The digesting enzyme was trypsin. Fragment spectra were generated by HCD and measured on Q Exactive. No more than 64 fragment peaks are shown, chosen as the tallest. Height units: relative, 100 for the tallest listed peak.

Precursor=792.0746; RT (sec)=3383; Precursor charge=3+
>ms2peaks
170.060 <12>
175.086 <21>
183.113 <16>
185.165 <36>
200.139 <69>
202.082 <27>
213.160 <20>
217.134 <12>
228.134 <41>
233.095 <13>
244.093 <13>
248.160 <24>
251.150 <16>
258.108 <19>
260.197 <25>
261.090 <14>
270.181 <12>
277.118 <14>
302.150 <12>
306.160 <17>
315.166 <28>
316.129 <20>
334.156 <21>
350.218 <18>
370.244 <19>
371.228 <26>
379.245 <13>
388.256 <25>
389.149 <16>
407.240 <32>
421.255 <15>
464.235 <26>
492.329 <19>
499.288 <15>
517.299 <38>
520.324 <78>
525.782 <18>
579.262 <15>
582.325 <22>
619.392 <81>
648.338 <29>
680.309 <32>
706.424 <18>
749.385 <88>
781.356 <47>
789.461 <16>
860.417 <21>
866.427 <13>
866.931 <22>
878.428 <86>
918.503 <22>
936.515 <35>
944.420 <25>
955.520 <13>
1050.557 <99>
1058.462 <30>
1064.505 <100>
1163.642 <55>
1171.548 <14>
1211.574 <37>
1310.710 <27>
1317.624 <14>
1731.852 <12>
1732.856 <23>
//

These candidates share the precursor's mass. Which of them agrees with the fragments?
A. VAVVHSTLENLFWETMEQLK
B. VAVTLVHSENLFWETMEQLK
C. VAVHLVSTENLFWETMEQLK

The answer is VAVHLVSTENLFWETMEQLK, option C.

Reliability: confident
Peak labels:
ion	m/z
int(NL-CO)	200.139
int(NL)	228.134
int(TM)	233.095
int(EN)	244.093
int(HL)	251.150
int(EQ)	258.108
y2	260.197
int(ME)	261.090
b3	270.181
int(FW-CO)	306.160
int(WE)	316.129
int(FW)	334.156
int(VHL)	350.218
y3-H2O	370.244
y3-NH3	371.228
a4	379.245
y3	388.256
int(MEQ)	389.149
b4	407.240
int(AVHL)	421.255
a5	492.329
y4-H2O	499.288
y4	517.299
b5	520.324
b10++	525.782
b11++	582.325
b6	619.392
y5	648.338
b7	706.424
y6	749.385
b8-H2O	789.461
y7-H2O	860.417
y7	878.428
b9-H2O	918.503
b9	936.515
b10	1050.557
y8	1064.505
b11	1163.642
y9	1211.574
b12	1310.710
Apparently also in the isolation window: IVGYFETDFMLNYTTDSETK/3 at m/z 792.03, with b2 213.160, y2 248.160, y4 464.235, y5 579.262, y6 680.309, y7 781.356, y8 944.420, y9 1058.462, y10 1171.548